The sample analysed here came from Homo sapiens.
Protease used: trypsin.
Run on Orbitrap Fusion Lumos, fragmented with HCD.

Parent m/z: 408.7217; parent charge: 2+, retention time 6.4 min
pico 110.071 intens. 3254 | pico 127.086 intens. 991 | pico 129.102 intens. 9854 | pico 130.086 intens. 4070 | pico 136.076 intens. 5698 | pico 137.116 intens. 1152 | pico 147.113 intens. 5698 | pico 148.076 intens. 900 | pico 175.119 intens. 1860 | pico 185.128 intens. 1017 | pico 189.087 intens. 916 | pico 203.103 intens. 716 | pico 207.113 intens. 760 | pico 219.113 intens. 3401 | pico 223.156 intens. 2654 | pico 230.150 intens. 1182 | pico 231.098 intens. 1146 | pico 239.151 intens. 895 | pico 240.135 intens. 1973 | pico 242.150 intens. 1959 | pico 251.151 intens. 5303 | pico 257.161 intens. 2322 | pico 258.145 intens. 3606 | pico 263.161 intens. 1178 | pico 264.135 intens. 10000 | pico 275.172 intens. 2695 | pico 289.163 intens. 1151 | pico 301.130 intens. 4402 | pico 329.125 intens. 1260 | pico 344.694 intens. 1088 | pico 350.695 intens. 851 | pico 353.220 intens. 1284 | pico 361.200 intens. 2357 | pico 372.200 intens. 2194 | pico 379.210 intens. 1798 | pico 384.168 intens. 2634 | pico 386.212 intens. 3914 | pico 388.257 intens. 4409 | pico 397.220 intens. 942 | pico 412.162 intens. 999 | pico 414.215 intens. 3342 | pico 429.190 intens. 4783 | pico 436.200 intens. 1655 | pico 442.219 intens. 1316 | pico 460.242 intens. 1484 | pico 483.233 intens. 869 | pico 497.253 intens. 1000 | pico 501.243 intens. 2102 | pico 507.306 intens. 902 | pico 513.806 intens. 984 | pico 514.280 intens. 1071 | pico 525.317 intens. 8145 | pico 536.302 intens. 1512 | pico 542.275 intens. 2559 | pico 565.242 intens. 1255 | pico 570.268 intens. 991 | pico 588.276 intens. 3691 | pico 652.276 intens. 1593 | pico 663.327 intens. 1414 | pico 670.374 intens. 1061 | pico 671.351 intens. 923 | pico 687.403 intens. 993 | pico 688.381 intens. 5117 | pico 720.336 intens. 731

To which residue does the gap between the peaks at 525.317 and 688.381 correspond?
The gap is 163.064, which matches tyrosine (Y), residue mass 163.063.

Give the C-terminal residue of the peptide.
Lysine (K).

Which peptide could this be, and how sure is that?
(cam)-AYHAGLK
Match confidence: good, 90%

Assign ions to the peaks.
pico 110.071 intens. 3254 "imm. H" | pico 127.086 intens. 991 "n/a" | pico 129.102 intens. 9854 "y1-H2O+" | pico 130.086 intens. 4070 "y1-NH3+" | pico 136.076 intens. 5698 "imm. Y" | pico 137.116 intens. 1152 "n/a" | pico 147.113 intens. 5698 "y1+" | pico 148.076 intens. 900 "n/a" | pico 175.119 intens. 1860 "n/a" | pico 185.128 intens. 1017 "n/a" | pico 189.087 intens. 916 "n/a" | pico 203.103 intens. 716 "n/a" | pico 207.113 intens. 760 "n/a" | pico 219.113 intens. 3401 "n/a" | pico 223.156 intens. 2654 "n/a" | pico 230.150 intens. 1182 "n/a" | pico 231.098 intens. 1146 "n/a" | pico 239.151 intens. 895 "n/a" | pico 240.135 intens. 1973 "n/a" | pico 242.150 intens. 1959 "internal AGL" | pico 251.151 intens. 5303 "n/a" | pico 257.161 intens. 2322 "n/a" | pico 258.145 intens. 3606 "n/a" | pico 263.161 intens. 1178 "y5++" | pico 264.135 intens. 10000 "a2+" | pico 275.172 intens. 2695 "n/a" | pico 289.163 intens. 1151 "n/a" | pico 301.130 intens. 4402 "n/a" | pico 329.125 intens. 1260 "n/a" | pico 344.694 intens. 1088 "y6++" | pico 350.695 intens. 851 "n/a" | pico 353.220 intens. 1284 "n/a" | pico 361.200 intens. 2357 "n/a" | pico 372.200 intens. 2194 "n/a" | pico 379.210 intens. 1798 "internal HAGL" | pico 384.168 intens. 2634 "n/a" | pico 386.212 intens. 3914 "n/a" | pico 388.257 intens. 4409 "y4+" | pico 397.220 intens. 942 "n/a" | pico 412.162 intens. 999 "n/a" | pico 414.215 intens. 3342 "n/a" | pico 429.190 intens. 4783 "b3+" | pico 436.200 intens. 1655 "n/a" | pico 442.219 intens. 1316 "n/a" | pico 460.242 intens. 1484 "n/a" | pico 483.233 intens. 869 "n/a" | pico 497.253 intens. 1000 "n/a" | pico 501.243 intens. 2102 "n/a" | pico 507.306 intens. 902 "n/a" | pico 513.806 intens. 984 "n/a" | pico 514.280 intens. 1071 "n/a" | pico 525.317 intens. 8145 "y5+" | pico 536.302 intens. 1512 "n/a" | pico 542.275 intens. 2559 "n/a" | pico 565.242 intens. 1255 "n/a" | pico 570.268 intens. 991 "n/a" | pico 588.276 intens. 3691 "n/a" | pico 652.276 intens. 1593 "n/a" | pico 663.327 intens. 1414 "n/a" | pico 670.374 intens. 1061 "n/a" | pico 671.351 intens. 923 "y6-NH3+" | pico 687.403 intens. 993 "n/a" | pico 688.381 intens. 5117 "y6+" | pico 720.336 intens. 731 "n/a"

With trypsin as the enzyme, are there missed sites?
It has none.

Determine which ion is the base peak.
Peak at m/z 264.135, assigned a2+: the first 2 residues (AY), charge 1+, minus CO.

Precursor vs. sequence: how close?
By calculation the m/z is 408.7218, which means an error of -0.2 ppm.

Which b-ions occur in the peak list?
b3.